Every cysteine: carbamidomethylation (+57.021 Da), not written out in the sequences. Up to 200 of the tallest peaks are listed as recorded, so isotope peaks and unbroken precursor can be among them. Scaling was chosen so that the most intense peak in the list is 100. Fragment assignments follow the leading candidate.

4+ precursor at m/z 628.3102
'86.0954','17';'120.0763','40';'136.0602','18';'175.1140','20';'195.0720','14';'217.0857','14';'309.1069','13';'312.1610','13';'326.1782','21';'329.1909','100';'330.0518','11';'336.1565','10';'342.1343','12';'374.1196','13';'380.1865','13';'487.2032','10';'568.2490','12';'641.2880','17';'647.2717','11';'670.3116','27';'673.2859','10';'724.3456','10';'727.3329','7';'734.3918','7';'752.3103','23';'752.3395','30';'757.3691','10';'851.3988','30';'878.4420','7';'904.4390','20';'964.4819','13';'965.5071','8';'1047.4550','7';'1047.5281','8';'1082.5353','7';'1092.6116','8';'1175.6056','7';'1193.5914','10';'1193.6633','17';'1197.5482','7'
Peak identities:
329.1909	y3 +PGR
670.3116	y6 +PED
374.1196	b3 +DEE
487.2032	b4 +L
752.3103	b6 +HQ
851.3988	b7 +V
964.4819	b8 +L
1193.5914	b10 +TQ
312.1610	y3-NH3
1047.5281	b9-H2O
217.0857	a2
86.0954	immonium L/I
Best candidate: DEELHQVLTQIGSGVFSPEDPGR, probability 90%
Theoretical neutral mass: 2509.2085 Da; Bond coverage: 8 of 22; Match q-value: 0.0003; From protein: Glycogen phosphorylase (glgP, P0AC86); Neutral mass: 2509.212 Da; Residues the ladder does not order: D1-E3, H5-Q6, T9-Q10, I11-S17, P18-D20, P21-R23

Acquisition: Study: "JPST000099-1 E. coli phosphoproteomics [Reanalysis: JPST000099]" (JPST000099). The analysed material came from Escherichia coli. Conditions of this sample: extract: phosphopeptide enrichment. Proteolysis: trypsin. Instrument used: TripleTOF 5600.